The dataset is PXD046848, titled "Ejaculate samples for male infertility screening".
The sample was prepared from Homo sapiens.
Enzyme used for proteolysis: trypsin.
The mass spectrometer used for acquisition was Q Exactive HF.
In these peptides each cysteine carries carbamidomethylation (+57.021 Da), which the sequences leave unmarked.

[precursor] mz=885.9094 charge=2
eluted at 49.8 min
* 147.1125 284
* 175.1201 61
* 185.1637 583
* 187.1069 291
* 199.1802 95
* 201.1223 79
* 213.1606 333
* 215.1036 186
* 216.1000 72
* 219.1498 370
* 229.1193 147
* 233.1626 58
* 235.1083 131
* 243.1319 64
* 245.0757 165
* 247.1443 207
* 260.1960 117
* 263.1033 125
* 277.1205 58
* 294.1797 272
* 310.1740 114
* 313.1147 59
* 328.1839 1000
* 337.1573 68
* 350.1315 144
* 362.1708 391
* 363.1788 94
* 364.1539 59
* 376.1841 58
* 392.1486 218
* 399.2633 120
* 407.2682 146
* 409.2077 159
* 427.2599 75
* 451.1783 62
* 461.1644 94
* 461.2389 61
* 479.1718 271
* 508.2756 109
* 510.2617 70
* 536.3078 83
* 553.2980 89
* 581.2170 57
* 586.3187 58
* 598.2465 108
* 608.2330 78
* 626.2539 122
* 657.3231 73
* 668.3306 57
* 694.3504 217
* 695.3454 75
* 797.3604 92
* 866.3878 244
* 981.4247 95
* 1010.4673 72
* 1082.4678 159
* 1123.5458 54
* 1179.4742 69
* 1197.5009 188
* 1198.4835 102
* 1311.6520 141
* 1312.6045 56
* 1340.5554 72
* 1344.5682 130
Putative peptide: VIDVFDTDGDGEVDFK
Conf.: 0.99
Formula: C78H115N17O30
Theoretical neutral mass: 1769.7996 Da
Mass error: +2.6 ppm
Explained intensity: 64%
Bonds covered: 12 of 15
Protein: Calcineurin subunit B type 2 (PPP3R2, Q96LZ3)
Residues: 58-73
Taxon: Homo sapiens
Ion assignments:
328.18,b3+
185.16,a2+
362.17,int(DVF)
219.15,int(VF-CO)
213.16,b2+
187.11,int(DV-CO)
147.11,y1+
294.18,y2+
866.39,y8+
694.35,y6+
247.14,int(VF)
1197.50,y11+
215.10,int(DV)
1082.47,y10+
409.21,y3+
229.12,int(ID)
235.11,int(FD-CO)
1344.57,y12+
263.10,int(FD)
399.26,a4+
310.17,b3-H2O+
508.28,y4+
981.42,y9+
201.12,int(ID-CO)
427.26,b4+
1179.47,y11-H2O+
364.15,int(FDT)